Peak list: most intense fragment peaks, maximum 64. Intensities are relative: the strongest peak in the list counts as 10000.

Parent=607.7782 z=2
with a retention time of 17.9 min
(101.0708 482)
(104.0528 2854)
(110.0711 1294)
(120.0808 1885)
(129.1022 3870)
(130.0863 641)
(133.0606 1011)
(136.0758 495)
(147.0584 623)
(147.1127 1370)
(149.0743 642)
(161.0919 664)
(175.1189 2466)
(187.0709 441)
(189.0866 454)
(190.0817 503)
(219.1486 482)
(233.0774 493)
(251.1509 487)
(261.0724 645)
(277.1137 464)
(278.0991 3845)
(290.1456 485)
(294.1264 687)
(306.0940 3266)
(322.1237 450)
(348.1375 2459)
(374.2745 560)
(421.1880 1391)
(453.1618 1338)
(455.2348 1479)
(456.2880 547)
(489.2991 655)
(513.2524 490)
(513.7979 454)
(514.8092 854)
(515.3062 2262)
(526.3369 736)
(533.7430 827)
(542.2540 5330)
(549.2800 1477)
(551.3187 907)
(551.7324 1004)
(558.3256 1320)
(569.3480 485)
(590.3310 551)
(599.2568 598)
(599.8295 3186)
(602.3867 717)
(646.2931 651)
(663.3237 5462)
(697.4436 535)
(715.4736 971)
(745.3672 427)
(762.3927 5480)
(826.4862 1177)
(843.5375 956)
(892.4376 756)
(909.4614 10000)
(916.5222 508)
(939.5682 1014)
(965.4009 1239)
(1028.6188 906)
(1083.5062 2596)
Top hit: MC[+71.0371]FVNKMDR - 90%
Formula: C50H83N15O14S3
Monoisotopic mass: 1213.5406 Da
Mass error: +1.0 ppm
Explained intensity: 57%
Protein: Elongation factor G (fusA, B2UMU2)
Location: 152-160
Observed mass: 1213.542 Da
Order taken from the database: none
Matched peaks: 175.1189 is y1 | 290.1456 is y2 | 421.1880 is y3 | 549.2800 is y4 | 663.3237 is y5 | 762.3927 is y6 | 909.4614 is y7 | 455.2348 is y7²⁺ | 1083.5062 is y8 | 542.2540 is y8²⁺ | 306.0940 is b2 | 453.1618 is b3 | 646.2931 is y5-NH3 | 745.3672 is y6-NH3 | 892.4376 is y7-NH3 | 533.7430 is y8-NH3²⁺ | 278.0991 is a2 | 294.1264 is C[+71.0371]F-CO internal | 322.1237 is C[+71.0371]F internal | 104.0528 is M immonium | 120.0808 is F immonium

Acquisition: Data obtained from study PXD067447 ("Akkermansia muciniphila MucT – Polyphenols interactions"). The sample was taken from Akkermansia muciniphila ATCC BAA-835. Sample details: strain: MucT (ATCC BAA-835); material: cells; medium: basal medium; treatment: vehicle control; time: 12 h. For digestion, trypsin was used. These are HCD spectra acquired on Orbitrap Exploris 480.